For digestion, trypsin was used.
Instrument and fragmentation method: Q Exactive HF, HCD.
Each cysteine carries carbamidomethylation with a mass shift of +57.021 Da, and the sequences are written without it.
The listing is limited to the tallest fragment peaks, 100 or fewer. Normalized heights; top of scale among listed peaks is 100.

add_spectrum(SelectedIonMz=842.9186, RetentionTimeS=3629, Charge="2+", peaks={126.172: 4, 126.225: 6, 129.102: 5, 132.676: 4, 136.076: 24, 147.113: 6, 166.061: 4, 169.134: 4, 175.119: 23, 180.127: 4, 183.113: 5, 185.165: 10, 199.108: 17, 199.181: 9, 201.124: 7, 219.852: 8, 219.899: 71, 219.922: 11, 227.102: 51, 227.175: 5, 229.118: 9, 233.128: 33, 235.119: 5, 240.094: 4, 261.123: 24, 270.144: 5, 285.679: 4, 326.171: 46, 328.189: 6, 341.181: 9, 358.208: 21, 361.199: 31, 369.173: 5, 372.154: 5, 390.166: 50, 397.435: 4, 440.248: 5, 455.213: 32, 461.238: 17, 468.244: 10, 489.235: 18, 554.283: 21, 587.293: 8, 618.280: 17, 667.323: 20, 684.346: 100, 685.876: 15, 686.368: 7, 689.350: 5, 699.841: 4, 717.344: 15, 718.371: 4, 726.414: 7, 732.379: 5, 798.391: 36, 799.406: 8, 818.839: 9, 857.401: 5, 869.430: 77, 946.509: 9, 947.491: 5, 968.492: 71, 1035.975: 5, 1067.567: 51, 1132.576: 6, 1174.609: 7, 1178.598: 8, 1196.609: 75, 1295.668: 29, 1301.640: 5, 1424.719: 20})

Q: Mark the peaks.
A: 175.119 -> y1 +R, 361.199 -> y2 +W, 587.293 -> y4 +PE, 684.346 -> y5 +P, 798.391 -> y6 +N, 869.430 -> y7 +A, 968.492 -> y8 +V, 1067.567 -> y9 +V, 1196.609 -> y10 +E, 1295.668 -> y11 +V, 1424.719 -> y12 +E, 261.123 -> b2 +YP, 390.166 -> b3 +E, 489.235 -> b4 +V, 618.280 -> b5 +E, 717.344 -> b6 +V, 667.323 -> y5-17, 1178.598 -> y10-18, 372.154 -> b3-18, 233.128 -> a2, 461.238 -> a4, 689.350 -> a6, 199.108 -> internal-PE-28, 201.124 -> internal-EV-28, 227.102 -> internal-PE, 229.118 -> internal-EV, 326.171 -> internal-PEV, 328.189 -> internal-VEV, 455.213 -> internal-PEVE, 554.283 -> internal-PEVEV, 136.076 -> immonium Y

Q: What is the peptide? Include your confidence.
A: YPEVEVVANPPEWR (confident)

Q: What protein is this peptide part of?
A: Large ribosomal subunit protein mL49 (mRpL49, Q9VYI3), residues 46 to 59.

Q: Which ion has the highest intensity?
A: For m/z 684.346, the assignment is y5: the last 5 residues (PPEWR), charge 1+.

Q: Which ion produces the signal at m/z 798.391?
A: The signal at m/z 798.391 corresponds to y6, namely the last 6 residues (NPPEWR), charge 1+.

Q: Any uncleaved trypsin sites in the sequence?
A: Missed cleavages: none.